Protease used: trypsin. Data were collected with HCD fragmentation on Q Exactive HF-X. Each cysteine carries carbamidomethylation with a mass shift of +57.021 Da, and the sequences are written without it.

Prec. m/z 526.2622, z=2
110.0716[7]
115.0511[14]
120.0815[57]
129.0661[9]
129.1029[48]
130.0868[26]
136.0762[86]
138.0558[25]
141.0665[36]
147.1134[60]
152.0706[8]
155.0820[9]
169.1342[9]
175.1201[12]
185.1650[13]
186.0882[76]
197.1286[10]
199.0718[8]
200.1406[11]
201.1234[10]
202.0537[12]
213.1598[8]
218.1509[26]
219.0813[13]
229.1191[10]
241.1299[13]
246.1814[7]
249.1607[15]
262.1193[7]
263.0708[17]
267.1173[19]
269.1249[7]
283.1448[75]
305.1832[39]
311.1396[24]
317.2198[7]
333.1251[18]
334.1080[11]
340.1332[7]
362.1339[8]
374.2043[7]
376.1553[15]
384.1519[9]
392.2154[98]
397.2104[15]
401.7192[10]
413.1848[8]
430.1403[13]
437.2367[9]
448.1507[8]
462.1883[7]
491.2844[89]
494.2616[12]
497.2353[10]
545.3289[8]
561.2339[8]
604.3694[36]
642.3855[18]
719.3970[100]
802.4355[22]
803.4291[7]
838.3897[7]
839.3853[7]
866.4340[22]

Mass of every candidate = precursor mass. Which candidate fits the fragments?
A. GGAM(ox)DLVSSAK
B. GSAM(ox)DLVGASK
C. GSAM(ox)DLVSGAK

A - GGAM(ox)DLVSSAK. Ion matches (b and y): 13 for A, 2 for B and 2 for C.

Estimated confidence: firm, 99%
Ions assigned: 115.0511 -> b2; 129.0661 -> internal GA; 129.1029 -> y1-H2O; 130.0868 -> y1-NH3; 147.1134 -> y1; 185.1650 -> internal LV-CO; 186.0882 -> b3; 200.1406 -> y2-H2O; 201.1234 -> y2-NH3; 213.1598 -> internal LV; 218.1509 -> y2; 219.0813 -> internal AM(ox); 229.1191 -> internal DL; 263.0708 -> internal M(ox)D; 269.1249 -> b4-CH4SO; 305.1832 -> y3; 333.1251 -> b4; 334.1080 -> internal AM(ox)D; 374.2043 -> y4-H2O; 376.1553 -> internal M(ox)DL; 384.1519 -> b5-CH4SO; 392.2154 -> y4; 430.1403 -> b5-H2O; 448.1507 -> b5; 491.2844 -> y5; 494.2616 -> p-CH4SO 2+; 497.2353 -> b6-CH4SO; 561.2339 -> b6; 604.3694 -> y6; 719.3970 -> y7; 802.4355 -> y8-CH4SO; 866.4340 -> y8